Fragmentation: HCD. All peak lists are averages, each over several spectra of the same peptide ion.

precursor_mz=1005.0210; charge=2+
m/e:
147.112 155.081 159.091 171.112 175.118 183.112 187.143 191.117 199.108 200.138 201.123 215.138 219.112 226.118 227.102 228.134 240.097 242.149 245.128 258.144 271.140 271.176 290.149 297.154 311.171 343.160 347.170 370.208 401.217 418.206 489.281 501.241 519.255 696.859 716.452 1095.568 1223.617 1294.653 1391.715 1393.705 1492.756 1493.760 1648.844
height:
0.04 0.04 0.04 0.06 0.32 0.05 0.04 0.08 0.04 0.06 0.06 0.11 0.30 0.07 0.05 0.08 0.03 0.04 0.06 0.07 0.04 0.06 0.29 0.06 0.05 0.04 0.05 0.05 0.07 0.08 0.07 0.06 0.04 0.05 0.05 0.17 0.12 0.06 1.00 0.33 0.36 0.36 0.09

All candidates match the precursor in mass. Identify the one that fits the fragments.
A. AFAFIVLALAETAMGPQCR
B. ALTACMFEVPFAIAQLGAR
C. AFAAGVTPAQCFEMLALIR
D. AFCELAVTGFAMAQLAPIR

Answer: C

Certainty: firm, 99%
Annotation:
y12 1391.715
y13 13C 1493.760
y13 1492.756
y1 175.118
b2 219.112
b3 290.149
y9 1095.568
y10 1223.617
y15 1648.844
a2 191.117
internal AGV 228.134
b5 418.206
internal GVT 258.144
internal VT 201.123
internal TP-CO 171.112
internal ML 245.128
internal PAQ 297.154
y11 1294.653
y2-NH3 271.176
y6 716.452
internal FAAG 347.170
internal VT-H2O 183.112
internal TP 199.108